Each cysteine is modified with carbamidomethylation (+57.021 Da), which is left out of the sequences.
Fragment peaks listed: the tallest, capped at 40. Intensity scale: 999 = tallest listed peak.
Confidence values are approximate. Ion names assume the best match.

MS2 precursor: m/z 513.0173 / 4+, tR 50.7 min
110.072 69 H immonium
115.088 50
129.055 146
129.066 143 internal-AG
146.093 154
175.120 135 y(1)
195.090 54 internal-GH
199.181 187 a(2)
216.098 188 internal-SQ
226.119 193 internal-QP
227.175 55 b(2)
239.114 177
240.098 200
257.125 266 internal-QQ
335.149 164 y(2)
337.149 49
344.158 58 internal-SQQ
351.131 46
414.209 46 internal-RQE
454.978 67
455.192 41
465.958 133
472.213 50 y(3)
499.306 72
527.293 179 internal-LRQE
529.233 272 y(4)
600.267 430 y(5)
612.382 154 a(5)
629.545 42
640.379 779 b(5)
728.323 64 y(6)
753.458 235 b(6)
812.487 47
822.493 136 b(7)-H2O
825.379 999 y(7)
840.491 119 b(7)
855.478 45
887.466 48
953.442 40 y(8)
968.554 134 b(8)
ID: ILRQELSQQQPQAGHCR - 99%
Molecular formula: C84H141N31O27S
Monoisotopic mass: 2048.0334 Da
Precursor mass error: +3.3 ppm
Cleavages seen: 13 of 16
Protein match: E3 ubiquitin-protein ligase SMURF2 (SMURF2, Q9HAU4)
Neutral mass: 2048.040 Da

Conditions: The sample was obtained from Homo sapiens. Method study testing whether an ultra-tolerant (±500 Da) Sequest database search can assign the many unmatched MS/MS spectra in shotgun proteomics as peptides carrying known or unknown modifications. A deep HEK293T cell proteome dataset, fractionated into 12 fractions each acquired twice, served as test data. Conditions of this sample: strain: HEK293T; material: cells; method: Q Exactive, data-dependent MS/MS. The enzyme used for digestion was trypsin. Fragmentation by HCD.